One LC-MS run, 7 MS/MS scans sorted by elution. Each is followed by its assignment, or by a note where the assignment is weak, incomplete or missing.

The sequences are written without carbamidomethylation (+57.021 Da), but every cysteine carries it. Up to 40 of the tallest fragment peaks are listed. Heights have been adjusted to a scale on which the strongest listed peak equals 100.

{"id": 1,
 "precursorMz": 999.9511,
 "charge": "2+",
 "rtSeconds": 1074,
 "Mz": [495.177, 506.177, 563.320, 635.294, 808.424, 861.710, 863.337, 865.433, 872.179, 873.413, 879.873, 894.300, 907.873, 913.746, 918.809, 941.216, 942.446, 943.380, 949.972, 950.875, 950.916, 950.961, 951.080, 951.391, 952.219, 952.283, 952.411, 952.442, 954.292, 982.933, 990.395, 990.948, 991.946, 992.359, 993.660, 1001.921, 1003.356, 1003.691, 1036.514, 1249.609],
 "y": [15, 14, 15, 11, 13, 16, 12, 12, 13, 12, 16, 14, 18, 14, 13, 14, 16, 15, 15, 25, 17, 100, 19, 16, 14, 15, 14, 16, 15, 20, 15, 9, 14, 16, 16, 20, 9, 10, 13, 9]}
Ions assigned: 563.320 = y5; 808.424 = y8 +GST; 865.433 = y9 +G; 1249.609 = y13; 950.961 = precursor-H3PO4++; 990.948 = precursor-H2O++
Hits:
1. GNSRPGT(+79.97)PSAEGGSTSSTLR [unlikely]
2. GNS(+79.97)RPGTPSAEGGSTSSTLR [unlikely]

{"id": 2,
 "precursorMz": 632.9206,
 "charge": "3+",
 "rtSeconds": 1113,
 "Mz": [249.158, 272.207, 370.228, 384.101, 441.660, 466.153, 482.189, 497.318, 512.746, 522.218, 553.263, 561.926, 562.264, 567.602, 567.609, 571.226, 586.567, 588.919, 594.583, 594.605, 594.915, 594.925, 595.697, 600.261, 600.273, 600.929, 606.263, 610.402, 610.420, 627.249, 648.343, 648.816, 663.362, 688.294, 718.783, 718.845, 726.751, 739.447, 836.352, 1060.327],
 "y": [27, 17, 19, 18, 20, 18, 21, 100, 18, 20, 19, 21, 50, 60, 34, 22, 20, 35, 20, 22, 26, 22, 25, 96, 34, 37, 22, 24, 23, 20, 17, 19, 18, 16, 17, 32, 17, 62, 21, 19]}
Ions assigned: 497.318 = y4; 249.158 = y4++; 610.402 = y5 +L; 739.447 = y6 +E; 370.228 = y6++; 688.294 = y11-H2O++; 466.153 = b8-H3PO4++; 1060.327 = b9-H3PO4; 600.261 = precursor-H3PO4+++; 627.249 = precursor-NH3+++
Hits:
1. HQAS(+79.97)DS(+79.97)ENEELPKPR [probable]

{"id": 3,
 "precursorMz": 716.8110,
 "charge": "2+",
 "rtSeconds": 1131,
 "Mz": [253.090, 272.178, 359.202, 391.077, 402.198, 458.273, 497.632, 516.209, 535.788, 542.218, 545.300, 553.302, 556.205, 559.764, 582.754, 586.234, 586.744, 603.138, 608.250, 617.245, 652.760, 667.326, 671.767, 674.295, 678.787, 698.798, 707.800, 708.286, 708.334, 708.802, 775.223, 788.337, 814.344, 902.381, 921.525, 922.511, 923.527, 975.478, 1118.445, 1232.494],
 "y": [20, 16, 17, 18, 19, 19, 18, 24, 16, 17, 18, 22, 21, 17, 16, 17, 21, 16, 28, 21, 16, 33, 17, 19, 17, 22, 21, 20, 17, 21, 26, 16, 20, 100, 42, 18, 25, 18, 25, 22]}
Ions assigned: 359.202 = y3 +SPR; 458.273 = y4 +V; 788.337 = y6 +SY(+79.97); 902.381 = y7 +N; 516.209 = y8++ +E; 1118.445 = y9 +S; 1232.494 = y10 +N; 402.198 = b4; 707.800 = precursor-H2O++; 708.286 = precursor-NH3++
Hits:
1. SLNSENSY(+79.97)VSPR [confident]

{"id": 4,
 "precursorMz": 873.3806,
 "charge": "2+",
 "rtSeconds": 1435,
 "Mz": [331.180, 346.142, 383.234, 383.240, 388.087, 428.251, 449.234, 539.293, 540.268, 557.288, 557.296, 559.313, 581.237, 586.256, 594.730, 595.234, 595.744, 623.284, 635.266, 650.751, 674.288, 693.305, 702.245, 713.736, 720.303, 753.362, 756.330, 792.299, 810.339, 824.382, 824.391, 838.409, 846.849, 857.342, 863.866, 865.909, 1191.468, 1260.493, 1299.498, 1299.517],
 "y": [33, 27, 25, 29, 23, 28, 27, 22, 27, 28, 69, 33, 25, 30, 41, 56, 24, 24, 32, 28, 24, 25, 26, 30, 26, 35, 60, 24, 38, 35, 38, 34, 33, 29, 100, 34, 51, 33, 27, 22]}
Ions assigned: 756.330 = y12++; 635.266 = b10++; 346.142 = b3-H2O; 702.245 = b5-H2O; 824.391 = precursor-H3PO4++
Hits:
1. FSEIY(+79.97)HNINADQSK [possible]
2. FSEIYHNINADQS(+79.97)K [unlikely]

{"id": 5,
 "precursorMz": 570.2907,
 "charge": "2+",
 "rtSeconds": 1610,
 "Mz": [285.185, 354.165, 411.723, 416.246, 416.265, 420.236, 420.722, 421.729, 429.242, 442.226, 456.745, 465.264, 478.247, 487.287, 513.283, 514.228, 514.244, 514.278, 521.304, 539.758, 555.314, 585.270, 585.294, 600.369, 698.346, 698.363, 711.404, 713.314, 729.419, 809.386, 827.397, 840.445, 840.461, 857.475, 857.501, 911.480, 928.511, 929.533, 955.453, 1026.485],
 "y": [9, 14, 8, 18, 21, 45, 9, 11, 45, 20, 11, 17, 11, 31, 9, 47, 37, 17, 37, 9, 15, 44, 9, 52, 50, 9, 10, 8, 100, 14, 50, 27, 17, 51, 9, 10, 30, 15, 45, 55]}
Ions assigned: 514.228 = y4; 585.270 = y5 +A; 698.346 = y6 +I; 827.397 = y7 +E; 955.453 = y8 +Q; 1026.485 = y9 +A; 442.226 = b4; 555.314 = b5 +I; 416.246 = y4-H3PO4; 487.287 = y5-H3PO4; 600.369 = y6-H3PO4; 729.419 = y7-H3PO4; 809.386 = y7-H2O; 857.475 = y8-H3PO4; 429.242 = y8-H3PO4++; 928.511 = y9-H3PO4; 521.304 = precursor-H3PO4++
Hits:
1. IAQEIASLS(+79.97)K [probable]
2. IAQEIAS(+79.97)LSK [unlikely]

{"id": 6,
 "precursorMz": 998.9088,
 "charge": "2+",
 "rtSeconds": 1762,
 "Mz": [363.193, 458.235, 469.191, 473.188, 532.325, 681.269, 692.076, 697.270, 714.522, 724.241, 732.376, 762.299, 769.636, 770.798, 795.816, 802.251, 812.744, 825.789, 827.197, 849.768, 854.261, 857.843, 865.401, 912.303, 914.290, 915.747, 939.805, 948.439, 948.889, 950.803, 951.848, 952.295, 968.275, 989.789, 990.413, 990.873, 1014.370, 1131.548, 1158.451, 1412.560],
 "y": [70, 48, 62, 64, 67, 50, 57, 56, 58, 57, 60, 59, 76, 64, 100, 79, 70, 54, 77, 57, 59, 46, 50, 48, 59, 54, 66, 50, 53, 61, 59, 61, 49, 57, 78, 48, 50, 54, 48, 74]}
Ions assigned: 363.193 = y3 +STR; 770.798 = y13++; 697.270 = y12-H2O++; 762.299 = y13-NH3++; 990.413 = precursor-NH3++
Hits:
1. LDVEEPDSANSS(+79.97)FYSTR [unlikely]
2. LDVEEPDSANS(+79.97)SFYSTR [unlikely]
3. LDVEEPDSANSSFYS(+79.97)TR [unlikely]

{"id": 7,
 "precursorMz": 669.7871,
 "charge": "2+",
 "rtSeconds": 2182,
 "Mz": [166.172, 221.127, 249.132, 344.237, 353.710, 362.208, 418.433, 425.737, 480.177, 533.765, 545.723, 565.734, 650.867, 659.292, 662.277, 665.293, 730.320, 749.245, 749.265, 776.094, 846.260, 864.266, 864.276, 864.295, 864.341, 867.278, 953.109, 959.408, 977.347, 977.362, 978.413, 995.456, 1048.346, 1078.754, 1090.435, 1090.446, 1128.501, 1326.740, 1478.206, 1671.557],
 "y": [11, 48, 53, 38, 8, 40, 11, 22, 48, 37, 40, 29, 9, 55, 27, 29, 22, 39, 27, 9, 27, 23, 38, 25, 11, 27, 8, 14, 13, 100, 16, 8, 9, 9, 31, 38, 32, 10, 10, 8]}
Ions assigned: 749.245 = y5; 864.276 = y6 +D; 977.362 = y7 +L; 1090.446 = y8 +L; 545.723 = y8++; 362.208 = b3 +TFL; 846.260 = y6-H2O; 480.177 = y7-H2O++; 221.127 = a2
Hits:
1. TFLLDSDY(+79.97)ER [probable]

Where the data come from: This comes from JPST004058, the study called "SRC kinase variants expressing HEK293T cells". Taxonomy: Homo sapiens. Recorded for this sample: strain: HEK293T; material: cell lysate; extract: TiO2 phosphopeptide enrichment. Protease for the digest: trypsin.